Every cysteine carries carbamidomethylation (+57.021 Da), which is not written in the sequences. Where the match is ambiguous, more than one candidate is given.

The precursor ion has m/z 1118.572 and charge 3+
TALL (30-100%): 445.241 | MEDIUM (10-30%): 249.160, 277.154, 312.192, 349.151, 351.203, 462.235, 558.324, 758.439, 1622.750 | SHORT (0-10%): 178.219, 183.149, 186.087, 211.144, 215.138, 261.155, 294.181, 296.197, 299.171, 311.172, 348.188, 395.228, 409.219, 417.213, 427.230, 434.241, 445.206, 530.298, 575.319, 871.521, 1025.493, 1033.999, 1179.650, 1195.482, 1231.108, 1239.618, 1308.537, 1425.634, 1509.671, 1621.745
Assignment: IYGQLSITPLTTPVNCNGMNNGHITVIPSGGK, 90%
Mods: only the fixed ones; Formula: C145H237N41O46S2; Share of listed intensity explained: 78%; Backbone bonds with an ion: 11 of 31; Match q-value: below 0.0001; Precursor neutral mass: 3352.694 Da
Assignments: 261.155 -> y3, 348.188 -> y4, 445.241 -> y5, 558.324 -> y6, 758.439 -> y8, 871.521 -> y9, 1179.650 -> y12, 1239.618 -> y24^2+, 277.154 -> b2, 462.235 -> b4, 575.319 -> b5, 427.230 -> y5-18, 1231.108 -> y24-17^2+, 445.206 -> b4-17, 249.160 -> a2, 434.241 -> a4, 183.149 -> internal PL-28, 186.087 -> internal GQ, 211.144 -> internal PL, 215.138 -> internal IT, 294.181 -> internal ITP-18, 299.171 -> internal GQL, 311.172 -> internal PVN, 312.192 -> internal ITP, 349.151 -> internal YGQ, 409.219 -> internal GHIT

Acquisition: Taxonomy: Flavobacterium johnsoniae UW101. Experimental condition: strain: UW101; extract: SDS-PAGE gel bands, trypsin digest. Proteolytic enzyme: trypsin. Which instrument? Orbitrap Fusion Lumos.